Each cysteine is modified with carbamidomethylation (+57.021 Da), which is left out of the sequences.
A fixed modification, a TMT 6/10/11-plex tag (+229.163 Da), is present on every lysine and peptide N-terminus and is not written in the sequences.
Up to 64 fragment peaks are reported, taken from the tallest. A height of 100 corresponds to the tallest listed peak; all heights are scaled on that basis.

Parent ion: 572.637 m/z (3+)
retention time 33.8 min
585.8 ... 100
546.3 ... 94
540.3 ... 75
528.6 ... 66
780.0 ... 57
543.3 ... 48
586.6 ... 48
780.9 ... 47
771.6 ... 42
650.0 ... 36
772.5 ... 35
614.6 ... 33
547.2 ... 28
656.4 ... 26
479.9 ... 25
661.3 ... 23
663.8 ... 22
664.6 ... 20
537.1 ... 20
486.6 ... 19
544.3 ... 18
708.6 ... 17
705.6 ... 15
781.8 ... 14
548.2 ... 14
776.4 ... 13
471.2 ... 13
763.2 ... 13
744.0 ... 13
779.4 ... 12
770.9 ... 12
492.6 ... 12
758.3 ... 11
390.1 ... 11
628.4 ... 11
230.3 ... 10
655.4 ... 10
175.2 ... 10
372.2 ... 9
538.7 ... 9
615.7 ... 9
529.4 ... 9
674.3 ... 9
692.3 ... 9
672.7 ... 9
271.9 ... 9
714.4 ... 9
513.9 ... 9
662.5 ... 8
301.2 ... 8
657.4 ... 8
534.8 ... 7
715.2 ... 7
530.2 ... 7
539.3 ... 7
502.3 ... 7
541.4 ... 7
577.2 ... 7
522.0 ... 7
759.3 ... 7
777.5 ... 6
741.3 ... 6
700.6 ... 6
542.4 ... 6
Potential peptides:
* AANGIQRDDGVTNR, 99%
Modifications: only the fixed ones
Formula: C66[13C]4H119N24[15N]O25
Calculated mass: 1714.8913 Da
Bond coverage: 11 of 13
Protein: Uncharacterized protein (PECAL_5P03190, A0A8J2X5D7)
Location: 216-229
Species: Pelagomonas calceolata
Precursor neutral mass: 1714.889 Da
Stretches of unproven order: N3-G4, Q6-R7
Fragment assignments: y1 at 175.2, b1 at 301.2, b2 or y3-H2O at 372.2, y3 at 390.1, y4-H2O or b7^2 at 471.2, b8^2 at 528.6, b4 at 543.3, b4 M+1 at 544.3, y5 at 546.3, y5 M+1 at 547.2, b9^2 at 585.8, b10^2 at 614.6, a5 at 628.4, b5 at 656.4, b5 M+1 at 657.4, y6 at 661.3, y6 M+1 at 662.5, b11^2 or y12-H2O^2 at 663.8, y12^2 at 672.7, y13^2 at 708.6, b12^2 at 714.4, b13^2 at 771.6, y7 at 776.4, y7 M+1 at 777.5

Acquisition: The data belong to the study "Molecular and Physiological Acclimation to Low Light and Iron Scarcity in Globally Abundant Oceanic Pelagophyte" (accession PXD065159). The sample analysed here came from Pelagomonas calceolata. The study examines how the marine pelagophyte Pelagomonas calceolata acclimates to combined iron and light limitation. Cultures grown at high or low light and iron replete, deplete, or iron-resupplied were sampled at day and night for TMT-labelled proteomics, pooled into five TMT 10-plex sets with internal reference channels and fractionated by high-pH chromatography. Cell pellets lysed, proteins reduced, alkylated, trypsin digested, C18 desalted, TMT10plex labelled with pooled reference channels, five sets fractionated by high-pH C18 and analysed on an LTQ Orbitrap Velos. Recorded for this sample: strain: CCMP1756; material: cells; medium: Aquil synthetic seawater; mixed conditions: iron replete, deplete and resupply at high and low light, day and night, plus pooled reference; fraction: 10. Protein digestion was performed with trypsin. The measurements used LTQ Orbitrap Velos as the mass spectrometer and CID for fragmentation. The fragment scans are low resolution (about ±0.5 m/z).